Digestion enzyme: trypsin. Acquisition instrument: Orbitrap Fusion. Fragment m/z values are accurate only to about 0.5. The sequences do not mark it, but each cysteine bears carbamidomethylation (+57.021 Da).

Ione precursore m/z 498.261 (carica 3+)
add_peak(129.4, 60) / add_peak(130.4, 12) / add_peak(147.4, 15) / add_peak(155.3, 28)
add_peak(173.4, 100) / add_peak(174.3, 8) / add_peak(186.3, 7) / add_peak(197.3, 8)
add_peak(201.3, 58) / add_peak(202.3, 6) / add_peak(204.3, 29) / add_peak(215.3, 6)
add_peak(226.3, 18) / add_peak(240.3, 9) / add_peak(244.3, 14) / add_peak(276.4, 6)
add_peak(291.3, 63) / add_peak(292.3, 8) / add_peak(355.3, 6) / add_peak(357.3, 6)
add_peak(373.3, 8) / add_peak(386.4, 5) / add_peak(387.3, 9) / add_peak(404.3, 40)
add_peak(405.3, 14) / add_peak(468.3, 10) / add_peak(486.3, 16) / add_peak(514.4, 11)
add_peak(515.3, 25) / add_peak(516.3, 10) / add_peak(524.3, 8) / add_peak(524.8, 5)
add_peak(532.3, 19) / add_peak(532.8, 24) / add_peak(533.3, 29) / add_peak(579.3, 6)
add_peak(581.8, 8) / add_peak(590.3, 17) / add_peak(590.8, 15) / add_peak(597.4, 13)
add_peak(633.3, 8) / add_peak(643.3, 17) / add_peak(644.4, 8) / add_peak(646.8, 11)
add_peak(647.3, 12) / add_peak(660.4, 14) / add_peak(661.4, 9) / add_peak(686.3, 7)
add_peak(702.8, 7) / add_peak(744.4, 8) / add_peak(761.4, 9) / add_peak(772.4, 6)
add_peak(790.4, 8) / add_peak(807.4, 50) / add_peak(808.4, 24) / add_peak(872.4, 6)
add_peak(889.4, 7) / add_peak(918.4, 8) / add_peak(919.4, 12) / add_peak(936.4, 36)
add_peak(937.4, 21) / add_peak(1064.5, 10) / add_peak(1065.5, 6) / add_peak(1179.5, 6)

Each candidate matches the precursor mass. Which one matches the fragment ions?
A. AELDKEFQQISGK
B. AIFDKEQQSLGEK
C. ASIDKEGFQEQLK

A, i.e. AELDKEFQQISGK.

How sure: 0.99
Matched peaks: 147.4 [y1]; 204.3 [y2]; 291.3 [y3]; 404.3 [y4]; 532.3 [y5]; 660.4 [y6]; 807.4 [y7]; 936.4 [y8]; 1064.5 [y9]; 532.8 [y9++]; 1179.5 [y10]; 590.3 [y10++]; 647.3 [y11++]; 201.3 [b2]; 686.3 [b6]; 186.3 [y2-H2O]; 386.4 [y4-H2O]; 387.3 [y4-NH3]; 514.4 [y5-H2O]; 515.3 [y5-NH3]; 173.4 [a2]; 405.3 [y4 isotope]; 516.3 [y5-NH3 isotope]; 808.4 [y7 isotope]; 937.4 [y8 isotope]; 1065.5 [y9 isotope]